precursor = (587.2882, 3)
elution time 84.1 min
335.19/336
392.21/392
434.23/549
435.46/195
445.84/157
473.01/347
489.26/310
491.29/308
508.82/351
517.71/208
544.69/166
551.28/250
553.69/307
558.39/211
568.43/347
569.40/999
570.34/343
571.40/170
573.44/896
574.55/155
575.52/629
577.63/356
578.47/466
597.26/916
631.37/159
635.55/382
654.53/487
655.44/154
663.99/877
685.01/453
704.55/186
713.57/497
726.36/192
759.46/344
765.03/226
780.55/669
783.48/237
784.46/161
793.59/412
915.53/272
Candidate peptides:
- LH[Carbamidomethyl]LVSPADSGEYVC[Carbamidomethyl]R, 0.50
- LHLVSPAD[Carbamidomethyl]SGEYVC[Carbamidomethyl]R, 0.20
- none of these, 0.30
Too few site-determining ions to place the modification firmly.
Observed mass: 1758.843 Da
Interpreted peaks, taking the likeliest candidate:
m/z 335.19: y2
m/z 434.23: y3
m/z 445.84: b8 2+
m/z 489.26: b9 2+
m/z 517.71: b10 2+
m/z 577.63: y10 2+
m/z 597.26: y4
m/z 663.99: b12 2+
m/z 704.55: b6 or b13-H2O 2+
m/z 713.57: b13 2+
m/z 726.36: y5
m/z 783.48: y6
m/z 793.59: b14 2+

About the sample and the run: The sample was sourced from Homo sapiens. Sample details: material: carotid atherosclerotic plaque tissue; clinical group: carotid atherosclerosis; method: SDS-PAGE in-gel tryptic digest, label-free LC-MS/MS; fraction: gel band 1. Peptides were generated by digestion with trypsin. MS2 fragmentation method: CID. MS2 resolution: low (0.5 m/z tolerance).